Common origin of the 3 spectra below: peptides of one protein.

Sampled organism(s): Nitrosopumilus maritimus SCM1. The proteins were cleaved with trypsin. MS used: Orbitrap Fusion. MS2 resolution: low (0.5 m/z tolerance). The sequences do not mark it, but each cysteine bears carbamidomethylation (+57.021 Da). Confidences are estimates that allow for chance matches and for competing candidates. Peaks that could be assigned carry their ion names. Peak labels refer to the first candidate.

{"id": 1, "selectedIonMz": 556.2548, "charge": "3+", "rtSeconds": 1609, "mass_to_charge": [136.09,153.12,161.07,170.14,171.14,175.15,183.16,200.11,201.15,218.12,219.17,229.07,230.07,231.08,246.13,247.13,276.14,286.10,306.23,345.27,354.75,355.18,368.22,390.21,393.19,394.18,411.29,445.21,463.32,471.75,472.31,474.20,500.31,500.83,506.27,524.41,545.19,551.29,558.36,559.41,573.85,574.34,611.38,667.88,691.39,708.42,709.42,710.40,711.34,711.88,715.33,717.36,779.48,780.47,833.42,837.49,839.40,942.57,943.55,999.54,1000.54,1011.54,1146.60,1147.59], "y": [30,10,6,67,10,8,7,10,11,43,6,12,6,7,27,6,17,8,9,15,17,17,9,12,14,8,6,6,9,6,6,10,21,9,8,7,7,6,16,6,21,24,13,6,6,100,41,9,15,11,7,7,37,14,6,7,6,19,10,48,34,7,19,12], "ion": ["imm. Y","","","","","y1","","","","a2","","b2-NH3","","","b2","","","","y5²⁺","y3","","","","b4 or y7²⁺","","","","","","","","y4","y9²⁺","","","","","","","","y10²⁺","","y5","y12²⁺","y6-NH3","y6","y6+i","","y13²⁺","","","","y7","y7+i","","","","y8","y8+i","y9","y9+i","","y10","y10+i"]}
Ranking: {"NMSGMFGYAPHEGIR": "99%"}

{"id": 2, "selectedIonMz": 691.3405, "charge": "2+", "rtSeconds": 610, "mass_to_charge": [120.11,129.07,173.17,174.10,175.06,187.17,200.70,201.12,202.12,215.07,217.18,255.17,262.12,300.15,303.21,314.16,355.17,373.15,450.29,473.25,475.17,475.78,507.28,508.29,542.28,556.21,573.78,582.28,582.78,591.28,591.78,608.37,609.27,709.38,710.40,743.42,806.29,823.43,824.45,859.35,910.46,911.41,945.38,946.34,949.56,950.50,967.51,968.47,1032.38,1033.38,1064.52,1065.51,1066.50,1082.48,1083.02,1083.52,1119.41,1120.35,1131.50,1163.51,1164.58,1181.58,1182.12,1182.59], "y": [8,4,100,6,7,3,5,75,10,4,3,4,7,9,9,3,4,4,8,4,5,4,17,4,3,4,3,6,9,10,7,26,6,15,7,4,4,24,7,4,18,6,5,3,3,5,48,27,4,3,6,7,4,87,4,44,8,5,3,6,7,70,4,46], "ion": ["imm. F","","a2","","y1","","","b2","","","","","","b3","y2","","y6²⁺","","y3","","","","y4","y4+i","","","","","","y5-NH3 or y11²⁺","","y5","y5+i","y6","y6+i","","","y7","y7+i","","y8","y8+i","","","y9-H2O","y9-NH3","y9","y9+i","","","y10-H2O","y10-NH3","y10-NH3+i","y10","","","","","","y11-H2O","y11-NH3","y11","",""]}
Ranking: {"TVVDGSNTTGFQR": "99%"}

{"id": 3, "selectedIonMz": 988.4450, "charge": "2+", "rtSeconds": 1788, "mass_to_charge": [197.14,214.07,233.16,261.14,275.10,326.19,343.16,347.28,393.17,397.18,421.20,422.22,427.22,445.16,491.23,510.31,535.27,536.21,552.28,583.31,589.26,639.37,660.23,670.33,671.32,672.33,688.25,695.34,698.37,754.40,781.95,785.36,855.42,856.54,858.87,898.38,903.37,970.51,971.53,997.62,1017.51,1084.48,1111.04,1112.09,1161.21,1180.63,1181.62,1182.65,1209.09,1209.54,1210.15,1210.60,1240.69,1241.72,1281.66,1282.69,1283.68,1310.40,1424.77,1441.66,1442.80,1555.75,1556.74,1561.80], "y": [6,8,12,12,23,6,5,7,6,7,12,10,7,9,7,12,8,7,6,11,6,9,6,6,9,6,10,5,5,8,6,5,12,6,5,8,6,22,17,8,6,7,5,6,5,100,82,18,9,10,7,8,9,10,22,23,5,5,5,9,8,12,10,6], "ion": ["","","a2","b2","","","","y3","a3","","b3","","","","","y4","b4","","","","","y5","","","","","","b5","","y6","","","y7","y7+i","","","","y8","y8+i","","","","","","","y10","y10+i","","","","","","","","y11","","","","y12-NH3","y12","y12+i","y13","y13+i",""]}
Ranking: {"LFCNCTPIDTDEYSIK": "99%"}

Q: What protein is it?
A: Glutamyl-tRNA(Gln) amidotransferase subunit E (gatE, A9A138).

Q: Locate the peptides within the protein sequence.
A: LFCNCTPIDTDEYSIK (27-42), TVVDGSNTTGFQR (122-134), NMSGMFGYAPHEGIR (314-328).

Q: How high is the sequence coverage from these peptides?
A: Covered residues: 44/634 (7%).